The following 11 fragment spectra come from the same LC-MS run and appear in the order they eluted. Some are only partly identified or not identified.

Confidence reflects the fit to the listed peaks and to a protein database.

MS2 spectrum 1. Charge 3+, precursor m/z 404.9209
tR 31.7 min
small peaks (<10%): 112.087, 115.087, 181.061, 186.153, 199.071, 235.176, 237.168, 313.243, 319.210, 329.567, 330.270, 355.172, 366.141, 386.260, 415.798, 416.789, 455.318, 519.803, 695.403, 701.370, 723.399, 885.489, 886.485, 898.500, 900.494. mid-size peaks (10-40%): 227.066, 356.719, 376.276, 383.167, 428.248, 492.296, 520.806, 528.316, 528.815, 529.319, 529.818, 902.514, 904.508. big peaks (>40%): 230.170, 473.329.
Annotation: y1 +K[TMT6plex] 376.276, y2 +P 473.329, y2^2 237.168, y7^2 529.319, y2-H2O 455.318, y7-NH3^2 520.806, b6-NH3 723.399, imm(R-NH3) 112.087, tag ion 230.170
Possible peptides:
1. [Acetyl]-IHPPRPPK[TMT6plex] - 0.80

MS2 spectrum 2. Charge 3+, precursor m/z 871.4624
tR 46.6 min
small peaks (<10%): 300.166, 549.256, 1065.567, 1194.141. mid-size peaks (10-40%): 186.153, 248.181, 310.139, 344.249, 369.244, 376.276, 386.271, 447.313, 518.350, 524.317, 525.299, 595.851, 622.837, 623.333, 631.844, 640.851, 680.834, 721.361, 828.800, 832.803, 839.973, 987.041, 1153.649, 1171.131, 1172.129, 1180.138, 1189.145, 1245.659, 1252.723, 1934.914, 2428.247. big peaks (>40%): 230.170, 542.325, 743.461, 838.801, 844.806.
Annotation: y1 +K[TMT6plex] 376.276, y2 +A 447.313, y3 +A 518.350, y5 +PQ 743.461, y9 1153.649, y10 +V 1252.723, y17^2 987.041, b1 +[TMT6plex]-R 386.271, b10^2 680.834, b3-H3PO4 542.325, b10-H3PO4^2 631.844, b11-H2O^2 721.361, parent-H3PO4^3 838.801, internal PPD 310.139, tag ion 230.170
Possible peptides:
1. [TMT6plex]-RSS[Phospho]PSARPPDVPGQQPQAAK[TMT6plex] - 0.85
Theoretical neutral mass: 2611.3637 Da | Precursor mass error: +0.6 ppm | Source protein: E3 ubiquitin-protein ligase ZFP91 (ZFP91, Q96JP5) | Order taken from the database: S2-S3, P4-D10, P12-Q15, P16-Q17

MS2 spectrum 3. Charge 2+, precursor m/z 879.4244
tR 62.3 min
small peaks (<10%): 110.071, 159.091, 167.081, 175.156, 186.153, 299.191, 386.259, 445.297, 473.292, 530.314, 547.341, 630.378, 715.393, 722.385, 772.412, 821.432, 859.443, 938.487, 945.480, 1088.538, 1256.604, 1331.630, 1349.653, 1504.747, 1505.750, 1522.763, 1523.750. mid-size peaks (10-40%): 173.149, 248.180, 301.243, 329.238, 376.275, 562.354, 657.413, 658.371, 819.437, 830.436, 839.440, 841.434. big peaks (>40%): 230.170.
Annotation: y1 +K[TMT6plex] 376.275, y2 +W 562.354, y3 +C[Carbamidomethyl] 722.385, y4 +P 819.437, b1 +[TMT6plex]-V 329.238, b2 +G 386.259, b3 +S 473.292, b4 +G 530.314, b5 +Q 658.371, b6 +G 715.393, b7 +G 772.412, y6-H3PO4 945.480, y11-H3PO4 1331.630, b8-H3PO4 841.434, b9-H3PO4 938.487, a1 301.243, a3 445.297, a5 630.378, parent-H3PO4^2 830.436, imm(W) 159.091, tag ion 230.170
Possible peptides:
1. [TMT6plex]-VGSGQGGS[Phospho]PC[Carbamidomethyl]WK[TMT6plex] - 0.99
Theoretical neutral mass: 1756.8374 Da | Precursor mass error: -1.8 ppm | Source protein: Histone-lysine N-methyltransferase 2B (KMT2B, Q9UMN6) | Order taken from the database: none

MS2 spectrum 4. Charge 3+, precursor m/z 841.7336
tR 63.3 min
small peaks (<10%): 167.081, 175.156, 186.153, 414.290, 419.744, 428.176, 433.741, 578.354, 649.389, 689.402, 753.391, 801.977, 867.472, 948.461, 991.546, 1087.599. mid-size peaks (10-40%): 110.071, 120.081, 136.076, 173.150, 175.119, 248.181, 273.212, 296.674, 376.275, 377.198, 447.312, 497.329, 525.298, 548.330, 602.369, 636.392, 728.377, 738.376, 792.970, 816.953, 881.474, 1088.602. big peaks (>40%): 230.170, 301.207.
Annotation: y1 +R 175.119, y6 738.376, b1 +[TMT6plex]-A 301.207, b6 728.377, b8 +YG 948.461, a1 273.212, internal PGSAD 428.176, imm(F) 120.081, imm(Y) 136.076, tag ion 230.170
Possible peptides:
1. [TMT6plex]-APGSADYGFAPAAGRS[Phospho]PYTTTR - 0.55

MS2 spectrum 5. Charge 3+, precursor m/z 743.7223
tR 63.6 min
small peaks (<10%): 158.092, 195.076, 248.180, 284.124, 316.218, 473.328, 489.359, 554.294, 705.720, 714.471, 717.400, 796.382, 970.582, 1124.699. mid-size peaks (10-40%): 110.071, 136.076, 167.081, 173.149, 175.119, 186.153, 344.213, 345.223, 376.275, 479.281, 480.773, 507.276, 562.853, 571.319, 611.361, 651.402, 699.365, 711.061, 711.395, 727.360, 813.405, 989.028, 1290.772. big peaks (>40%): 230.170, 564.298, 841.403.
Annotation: y1 +R 175.119, y3 +GL 345.223, y5 +PE 571.319, y8 +PVK[TMT6plex] 1124.699, y8^2 562.853, b1 +[TMT6plex]-N 344.213, b2 +Y 507.276, b3 +G 564.298, b4 +Y 727.360, b5 +N 841.403, y1-NH3 158.092, y5-NH3 554.294, y10-H3PO4 1290.772, a1 316.218, a2 479.281, a4 699.365, a5 813.405, parent-H3PO4^3 711.061, internal PEG 284.124, imm(Y) 136.076, tag ion 230.170, parent-H3PO4^3 M+1 711.395
Possible peptides:
1. [TMT6plex]-NYGYNPS[Phospho]PVK[TMT6plex]PEGLR - 0.99
Theoretical neutral mass: 2228.1397 Da | Precursor mass error: +2.4 ppm | Source protein: Histone-lysine N-methyltransferase SETDB1 (SETDB1, Q15047) | Order taken from the database: P6-S7, P8-K10, P11-E12, G13-L14

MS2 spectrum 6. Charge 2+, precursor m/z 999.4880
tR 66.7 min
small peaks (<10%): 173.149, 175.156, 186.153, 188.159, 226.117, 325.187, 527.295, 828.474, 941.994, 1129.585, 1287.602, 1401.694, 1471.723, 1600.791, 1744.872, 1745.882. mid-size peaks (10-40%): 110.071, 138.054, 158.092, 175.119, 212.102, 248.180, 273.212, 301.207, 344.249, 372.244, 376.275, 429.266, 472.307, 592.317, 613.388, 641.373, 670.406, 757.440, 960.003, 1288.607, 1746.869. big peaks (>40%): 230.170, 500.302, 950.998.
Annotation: y1 +R 175.119, y6 641.373, b1 +[TMT6plex]-A 301.207, b2 +A 372.244, b3 +G 429.266, b4 +A 500.302, b5 +L 613.388, b6 +G 670.406, b7 +S 757.440, b8 +A 828.474, y1-NH3 158.092, y5-NH3 527.295, y14-H3PO4 1287.602, y16-H3PO4 1471.723, a1 273.212, a2 344.249, a4 472.307, internal PN 212.102, internal PNL 325.187, tag ion 230.170, y14-H3PO4 M+1 1288.607
Possible peptides:
1. [TMT6plex]-AAGALGSASS[Phospho]GSMPNLAAR - 0.40
2. [TMT6plex]-AAGALGSAS[Phospho]SGSMPNLAAR - 0.35
3. [TMT6plex]-AAGALGSASSGS[Phospho]MPNLAAR - 0.25
Same sequence; the site is what is uncertain.
Source protein: FERM domain-containing protein 4A (FRMD4A, Q9P2Q2)

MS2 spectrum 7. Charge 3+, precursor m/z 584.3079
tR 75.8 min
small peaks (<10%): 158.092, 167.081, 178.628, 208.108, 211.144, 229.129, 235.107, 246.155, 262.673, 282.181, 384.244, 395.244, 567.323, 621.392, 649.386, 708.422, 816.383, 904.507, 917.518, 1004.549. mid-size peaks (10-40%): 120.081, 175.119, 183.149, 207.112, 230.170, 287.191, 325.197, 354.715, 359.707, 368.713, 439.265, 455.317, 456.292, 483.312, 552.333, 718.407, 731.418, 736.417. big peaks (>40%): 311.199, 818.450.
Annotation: y1 +R 175.119, y2 +A 246.155, y4 +PL 456.292, y6 +FQ 731.418, y7 +S 818.450, y8 +V 917.518, y9 +S 1004.549, b1 +[TMT6plex]-G 287.191, b2 +P 384.244, b3 +V 483.312, y1-NH3 158.092, y2-NH3 229.129, y4-NH3 439.265, y5-NH3 567.323, b4-H3PO4 552.333, b5-H3PO4 649.386, b6-H3PO4 736.417, b6-H2O 816.383, a3 455.317, internal PL-CO 183.149, internal SF-CO 207.112, internal PL 211.144, internal SF 235.107, internal PLA 282.181, imm(F) 120.081, tag ion 230.170
Possible peptides:
1. [TMT6plex]-GPVS[Phospho]PSVSFQPLAR - 0.99
Theoretical neutral mass: 1749.9018 Da | Precursor mass error: +0.1 ppm | Source protein: Mitochondrial antiviral-signaling protein (MAVS, Q7Z434) | Order taken from the database: S4-P5, F9-Q10, P11-L12

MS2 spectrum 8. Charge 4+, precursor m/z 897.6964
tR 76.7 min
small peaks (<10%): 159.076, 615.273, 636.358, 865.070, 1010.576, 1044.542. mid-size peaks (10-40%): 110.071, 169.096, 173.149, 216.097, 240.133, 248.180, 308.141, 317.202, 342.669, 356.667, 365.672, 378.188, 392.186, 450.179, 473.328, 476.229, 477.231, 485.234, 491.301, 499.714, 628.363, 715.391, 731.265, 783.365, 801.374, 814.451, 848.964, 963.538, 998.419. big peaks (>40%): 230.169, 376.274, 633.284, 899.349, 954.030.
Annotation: y1 +K[TMT6plex] 376.274, y2 +D 491.301, y3 +H 628.363, y4 +S 715.391, y7 +TVE 1044.542, y10^2 +PK[TMT6plex]E 814.451, b1 +[TMT6plex]-S 317.202, b2 +C[Carbamidomethyl] 477.231, b4 +SS[Phospho] 731.265, b6 +PA 899.349, b7 +V 998.419, y11-H3PO4^2 848.964, y13-H3PO4^2 954.030, y14-H3PO4^2 1010.576, b4-H3PO4 633.284, b6-H3PO4 801.374, internal SA 159.076, internal PA 169.096, internal SQ 216.097, imm(H) 110.071, tag ion 230.169
Possible peptides:
1. [TMT6plex]-SC[Carbamidomethyl]SS[Phospho]PAVSAVSQLPLS[Phospho]PK[TMT6plex]ETVESHDK[TMT6plex] - 0.65
2. [TMT6plex]-SC[Carbamidomethyl]S[Phospho]SPAVSAVSQLPLS[Phospho]PK[TMT6plex]ETVESHDK[TMT6plex] - 0.30
Same sequence; the site is what is uncertain.
Source protein: Little elongation complex subunit 1 (ICE1, Q9Y2F5)

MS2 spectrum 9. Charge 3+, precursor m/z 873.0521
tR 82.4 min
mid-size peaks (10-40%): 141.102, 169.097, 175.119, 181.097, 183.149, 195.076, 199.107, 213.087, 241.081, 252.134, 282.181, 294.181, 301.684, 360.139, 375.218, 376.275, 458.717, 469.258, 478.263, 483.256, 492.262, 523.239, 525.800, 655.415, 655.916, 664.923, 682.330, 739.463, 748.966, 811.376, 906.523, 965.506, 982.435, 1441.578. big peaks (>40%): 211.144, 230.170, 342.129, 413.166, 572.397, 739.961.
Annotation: y1 +R 175.119, y5 682.330, y6 +E 811.376, y8 +GN 982.435, y12 1441.578, b3-H3PO4^2 301.684, b4-H3PO4^2 375.218, b5-H2O^2 458.717, b6-H3PO4 965.506, b6-H3PO4^2 483.256, b6-H2O^2 523.239, tag ion 230.170
Possible peptides:
1. [TMT6plex]-FRS[Phospho]FSELPSC[Carbamidomethyl]DGNESWAYR - 0.90
Theoretical neutral mass: 2616.1307 Da | Precursor mass error: +1.4 ppm | Source protein: Exophilin-5 (EXPH5, Q8NEV8) | Order taken from the database: F1-L7, P8-D11, G12-N13, S15-Y18

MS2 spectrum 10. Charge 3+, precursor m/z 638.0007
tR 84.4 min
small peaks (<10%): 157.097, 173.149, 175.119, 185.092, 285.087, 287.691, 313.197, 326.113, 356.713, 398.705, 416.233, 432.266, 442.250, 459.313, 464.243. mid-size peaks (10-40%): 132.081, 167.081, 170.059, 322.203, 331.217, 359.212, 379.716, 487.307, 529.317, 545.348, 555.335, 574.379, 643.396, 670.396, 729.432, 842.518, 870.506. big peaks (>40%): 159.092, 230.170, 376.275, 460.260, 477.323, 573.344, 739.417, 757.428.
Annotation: y1 +K[TMT6plex] 376.275, y2 +T 477.323, y3 +P 574.379, y3^2 287.691, b1 +[TMT6plex]-E 359.212, b2 +T 460.260, b3 +L 573.344, b4 +P 670.396, b5 +S 757.428, b6 +I 870.506, y2-H2O 459.313, y4-H3PO4 643.396, y4-H3PO4^2 322.203, y5-H3PO4^2 379.716, b2-H2O 442.250, b3-H2O 555.335, b5-H2O 739.417, a1 331.217, a2 432.266, a3 545.348, a5 729.432, a6 842.518, internal PS-CO 157.097, internal PS-H2O 167.081, internal PS 185.092, imm(W) 159.092, tag ion 230.170
Possible peptides:
1. [TMT6plex]-ETLPSIWDS[Phospho]PTK[TMT6plex] - 0.99
Theoretical neutral mass: 1910.9796 Da | Precursor mass error: +0.3 ppm | Source protein: Dolichyl-phosphate beta-glucosyltransferase (ALG5, Q9Y673) | Order taken from the database: W7-S9

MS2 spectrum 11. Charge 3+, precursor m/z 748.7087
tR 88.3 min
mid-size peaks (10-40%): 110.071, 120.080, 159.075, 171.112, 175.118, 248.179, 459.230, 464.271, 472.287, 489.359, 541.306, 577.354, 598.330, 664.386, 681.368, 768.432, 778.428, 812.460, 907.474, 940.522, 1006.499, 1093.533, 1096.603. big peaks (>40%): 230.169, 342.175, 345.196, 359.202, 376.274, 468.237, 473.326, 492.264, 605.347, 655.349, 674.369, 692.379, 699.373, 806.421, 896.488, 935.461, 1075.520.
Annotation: y1 +R 175.118, y3 +PS 359.202, y4 +L 472.287, b1 +[TMT6plex]-D 345.196, b2 +F 492.264, b3 +L 605.347, b4 +S 692.379, b5 +N 806.421, b6 +E 935.461, b7 +A 1006.499, b8 +S 1093.533, y3-NH3 342.175, y5-H3PO4 541.306, y7-H3PO4 699.373, y8-H3PO4 812.460, y10-H3PO4 940.522, b4-H2O 674.369, b8-H2O 1075.520, a2 464.271, a3 577.354, a4 664.386, a5 778.428, a6 907.474, internal AS 159.075, internal LG 171.112, imm(F) 120.080, tag ion 230.169
Possible peptides:
1. [TMT6plex]-DFLSNEASLGAIGTS[Phospho]LPSR - 0.85
2. [TMT6plex]-DFLSNEASLGAIGT[Phospho]SLPSR - 0.10
Same sequence; the site is what is uncertain.
Theoretical neutral mass: 2243.1038 Da | Precursor mass error: +0.2 ppm | Source protein: Ankyrin repeat and IBR domain-containing protein 1 (ANKIB1, Q9P2G1) | Order taken from the database: L9-S15, P17-S18

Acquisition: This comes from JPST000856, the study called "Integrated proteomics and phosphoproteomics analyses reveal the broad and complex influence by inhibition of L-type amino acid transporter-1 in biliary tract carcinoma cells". Source species: Homo sapiens. Recorded for this sample: strain: HuCCT1; material: biliary tract cancer cells; extract: IMAC phosphopeptide enrichment. Digest: trypsin. Which instrument? Q Exactive.